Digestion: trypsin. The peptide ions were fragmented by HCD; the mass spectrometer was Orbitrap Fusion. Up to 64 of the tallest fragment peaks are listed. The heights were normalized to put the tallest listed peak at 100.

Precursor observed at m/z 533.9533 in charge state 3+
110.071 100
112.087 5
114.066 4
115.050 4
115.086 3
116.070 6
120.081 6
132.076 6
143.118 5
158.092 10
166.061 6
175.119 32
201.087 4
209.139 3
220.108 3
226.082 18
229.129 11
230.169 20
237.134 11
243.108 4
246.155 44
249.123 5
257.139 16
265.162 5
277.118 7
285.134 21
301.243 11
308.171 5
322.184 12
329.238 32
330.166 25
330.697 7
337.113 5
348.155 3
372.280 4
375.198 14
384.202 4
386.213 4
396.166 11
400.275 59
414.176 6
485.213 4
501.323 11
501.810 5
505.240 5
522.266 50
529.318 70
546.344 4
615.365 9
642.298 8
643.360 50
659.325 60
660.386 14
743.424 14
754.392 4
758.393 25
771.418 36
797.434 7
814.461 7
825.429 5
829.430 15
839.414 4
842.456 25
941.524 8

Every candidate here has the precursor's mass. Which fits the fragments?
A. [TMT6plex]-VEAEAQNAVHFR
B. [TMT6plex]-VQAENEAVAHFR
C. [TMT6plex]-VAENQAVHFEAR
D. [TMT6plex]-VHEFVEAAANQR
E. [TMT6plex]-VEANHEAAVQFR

Candidate C.

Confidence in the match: 0.99
Fragment annotation: Imm-H (110.07), Imm-R-17 (112.09), Imm-F (120.08), y1-17 (158.09), y1 (175.12), internal AE (201.09), internal VH-28 (209.14), y2-17 (229.13), tag ion (230.17), internal VH (237.13), internal NQ (243.11), y2 (246.16), internal FE-28 (249.12), internal HF-28 (257.14), internal FE (277.12), internal HF (285.13), a1 (301.24), internal AVH (308.17), b1 (329.24), y5^2 (330.17), internal FEA (348.16), a2 (372.28), y3 (375.20), internal VHF (384.20), internal HFE-18 (396.17), b2 (400.28), internal HFE (414.18), internal HFEA (485.21), a3 (501.32), y4-17 (505.24), y4 (522.27), b3 (529.32), a4 (615.37), y5-17 (642.30), b4 (643.36), y5 (659.33), a5 (743.42), b5-17 (754.39), y6 (758.39), b5 (771.42), a6 (814.46), b6-17 (825.43), y7 (829.43), b6 (842.46), b7 (941.52)